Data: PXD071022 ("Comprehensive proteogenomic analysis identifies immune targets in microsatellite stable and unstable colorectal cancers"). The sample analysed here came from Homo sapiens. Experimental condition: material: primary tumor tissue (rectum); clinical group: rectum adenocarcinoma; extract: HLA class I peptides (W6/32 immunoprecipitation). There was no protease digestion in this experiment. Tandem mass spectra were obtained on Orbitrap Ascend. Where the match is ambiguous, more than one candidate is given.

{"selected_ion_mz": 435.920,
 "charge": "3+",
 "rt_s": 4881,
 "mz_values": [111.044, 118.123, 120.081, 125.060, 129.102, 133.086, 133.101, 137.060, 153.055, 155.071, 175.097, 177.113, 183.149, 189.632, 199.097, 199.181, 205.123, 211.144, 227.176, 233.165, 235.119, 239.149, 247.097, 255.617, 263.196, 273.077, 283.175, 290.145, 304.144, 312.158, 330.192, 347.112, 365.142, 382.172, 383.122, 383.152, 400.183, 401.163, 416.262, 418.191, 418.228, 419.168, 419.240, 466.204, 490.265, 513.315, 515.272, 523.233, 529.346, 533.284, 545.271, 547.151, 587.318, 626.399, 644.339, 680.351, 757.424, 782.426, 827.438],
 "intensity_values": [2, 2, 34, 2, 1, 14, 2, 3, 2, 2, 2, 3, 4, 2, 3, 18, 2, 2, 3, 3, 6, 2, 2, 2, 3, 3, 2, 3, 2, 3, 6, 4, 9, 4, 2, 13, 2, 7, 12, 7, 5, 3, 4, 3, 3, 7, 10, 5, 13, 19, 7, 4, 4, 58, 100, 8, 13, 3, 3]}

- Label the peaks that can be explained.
  120.081: imm. F; 235.119: b(2); 330.192: b(3)-H2O; 416.262: y(3); 419.240: b(4); 515.272: b(5)-H2O; 529.346: y(4); 533.284: b(5); 626.399: y(5); 680.351: b(6)

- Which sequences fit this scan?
  HPIANFPLQRL, almost certain, 99%